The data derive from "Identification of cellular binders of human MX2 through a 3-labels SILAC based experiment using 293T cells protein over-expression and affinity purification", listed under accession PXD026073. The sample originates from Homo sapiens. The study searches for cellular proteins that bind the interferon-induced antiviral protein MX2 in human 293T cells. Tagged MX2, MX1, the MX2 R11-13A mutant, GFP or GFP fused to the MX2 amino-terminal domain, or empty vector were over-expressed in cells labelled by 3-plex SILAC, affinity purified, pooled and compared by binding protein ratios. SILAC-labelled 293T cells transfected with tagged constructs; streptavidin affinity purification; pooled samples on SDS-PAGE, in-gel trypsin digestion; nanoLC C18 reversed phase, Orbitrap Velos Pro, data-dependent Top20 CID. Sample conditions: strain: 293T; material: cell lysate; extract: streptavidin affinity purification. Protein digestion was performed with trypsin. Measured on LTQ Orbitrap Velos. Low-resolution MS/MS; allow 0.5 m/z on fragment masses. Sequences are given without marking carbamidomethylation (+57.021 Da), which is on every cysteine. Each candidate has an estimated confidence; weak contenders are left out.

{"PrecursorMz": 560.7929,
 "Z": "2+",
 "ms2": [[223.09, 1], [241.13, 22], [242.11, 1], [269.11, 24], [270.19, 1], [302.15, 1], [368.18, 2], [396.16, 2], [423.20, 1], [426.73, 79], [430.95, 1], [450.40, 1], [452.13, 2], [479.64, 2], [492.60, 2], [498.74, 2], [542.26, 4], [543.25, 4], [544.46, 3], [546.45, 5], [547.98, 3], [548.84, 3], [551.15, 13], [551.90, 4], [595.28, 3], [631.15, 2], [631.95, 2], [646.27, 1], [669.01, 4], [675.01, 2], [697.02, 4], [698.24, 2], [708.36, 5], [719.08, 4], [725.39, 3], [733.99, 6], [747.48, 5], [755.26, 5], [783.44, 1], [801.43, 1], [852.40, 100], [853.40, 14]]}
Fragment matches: a2 (241.13) | b2 (269.11) | y7^2 (426.73) | y3 (452.13) | a5 (542.26) | y4 (551.15) | y7 (852.40) | y7 13C (853.40)
Peptide call: (+26)-ELPGFVNYR
ID confidence: 85%
Mods: an acetaldehyde adduct on the N-terminus | Bonds covered: 3 of 8 | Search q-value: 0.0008 | Protein match: Interferon-induced GTP-binding protein Mx1 (MX1, P20591) | Protein positions: 444-452 | Protein's organism: Homo sapiens